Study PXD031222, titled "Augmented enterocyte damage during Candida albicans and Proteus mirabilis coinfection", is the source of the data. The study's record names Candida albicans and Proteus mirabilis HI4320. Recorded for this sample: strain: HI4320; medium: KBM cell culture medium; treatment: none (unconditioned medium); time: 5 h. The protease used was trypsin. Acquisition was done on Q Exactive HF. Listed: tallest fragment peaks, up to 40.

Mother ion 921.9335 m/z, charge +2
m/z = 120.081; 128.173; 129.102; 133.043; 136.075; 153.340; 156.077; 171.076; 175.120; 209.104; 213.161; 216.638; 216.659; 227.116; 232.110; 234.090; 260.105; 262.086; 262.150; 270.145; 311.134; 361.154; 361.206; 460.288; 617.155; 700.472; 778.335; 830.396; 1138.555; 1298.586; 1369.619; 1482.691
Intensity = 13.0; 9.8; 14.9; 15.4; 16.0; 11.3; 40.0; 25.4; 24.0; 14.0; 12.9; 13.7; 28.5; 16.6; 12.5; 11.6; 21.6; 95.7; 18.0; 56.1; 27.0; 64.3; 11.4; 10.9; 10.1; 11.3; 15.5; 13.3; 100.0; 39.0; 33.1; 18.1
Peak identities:
133.043	immonium C(cam)
136.075	immonium Y
175.120	y1+
213.161	internal-VL
232.110	internal-C[+57.0215]V-CO
234.090	a2+
260.105	internal-C[+57.0215]V
262.086	b2+
262.150	y2+
361.154	b3+
460.288	y4+
1138.555	y10+
1298.586	y11+
1369.619	y12+
1482.691	y13+
Shortlist:
1. TC[+57.0215]VLAC[+57.0215]PYGTMEVVSR (almost certain, 99%)
Molecular formula: C77H127N21O25S3 | Intensity explained: 60% | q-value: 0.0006 | Order not shown by the fragments: T1-C2, P7-E12